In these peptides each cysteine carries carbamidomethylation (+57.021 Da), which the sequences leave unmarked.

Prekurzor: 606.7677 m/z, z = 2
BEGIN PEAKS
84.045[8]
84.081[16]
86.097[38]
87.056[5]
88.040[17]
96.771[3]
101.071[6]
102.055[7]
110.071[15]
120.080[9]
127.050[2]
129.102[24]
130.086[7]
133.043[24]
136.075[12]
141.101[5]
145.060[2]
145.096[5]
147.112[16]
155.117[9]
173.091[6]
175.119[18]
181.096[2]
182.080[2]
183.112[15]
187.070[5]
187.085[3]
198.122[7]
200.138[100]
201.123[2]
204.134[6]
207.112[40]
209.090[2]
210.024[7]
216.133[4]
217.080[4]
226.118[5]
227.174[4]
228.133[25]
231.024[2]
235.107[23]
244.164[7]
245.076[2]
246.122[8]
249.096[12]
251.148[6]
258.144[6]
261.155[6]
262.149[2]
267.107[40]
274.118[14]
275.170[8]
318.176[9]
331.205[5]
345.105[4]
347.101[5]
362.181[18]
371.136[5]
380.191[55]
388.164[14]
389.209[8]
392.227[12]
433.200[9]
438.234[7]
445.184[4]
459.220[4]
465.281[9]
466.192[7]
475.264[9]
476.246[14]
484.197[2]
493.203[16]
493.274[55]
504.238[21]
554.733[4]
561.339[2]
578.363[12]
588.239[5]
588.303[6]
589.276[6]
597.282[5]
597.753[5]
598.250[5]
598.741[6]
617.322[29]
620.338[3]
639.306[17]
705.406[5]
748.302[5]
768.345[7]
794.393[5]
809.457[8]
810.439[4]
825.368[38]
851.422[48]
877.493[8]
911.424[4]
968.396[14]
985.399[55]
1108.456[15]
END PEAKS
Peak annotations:
- 200.138: a2
- 985.399: y8
- 86.097: immonium L/I
- 825.368: y7
- 228.133: b2
- 129.102: y1-H2O
- 133.043: immonium C(cam)
- 639.306: y5
- 84.081: immonium K-NH3
- 147.112: y1
- 493.203: y8^2
- 476.246: y4
- 388.164: b3
- 136.075: immonium Y
- 389.209: y3
- 275.170: y2
- 84.045: immonium E-H2O
- 130.086: y1-NH3
- 768.345: y6
- 102.055: immonium E
- 258.144: y2-NH3
- 101.071: immonium Q
- 598.250: precursor-NH3^2
- 87.056: a1
- 371.136: b3-NH3
- 347.101: internal CGE
- 459.220: y4-NH3
- 445.184: b4
- 484.197: y8-H2O^2
Match: NLCGEYSNQK
ID confidence: very high
Formula: C49H77N15O19S
Calculated monoisotopic mass: 1211.5241 Da
Share of listed intensity explained: 40%
Cleavages seen: 8 of 9
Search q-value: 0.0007
Measured neutral mass: 1211.521 Da
Specificity: one end was not made by the enzyme
Residues whose order the peaks leave open: N1-L2

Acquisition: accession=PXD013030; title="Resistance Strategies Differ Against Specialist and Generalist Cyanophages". The sample: organism: Synechococcus; treatment: cyanophage infection. Protease: trypsin. Instrument used: Q Exactive. Fragmentation used: HCD.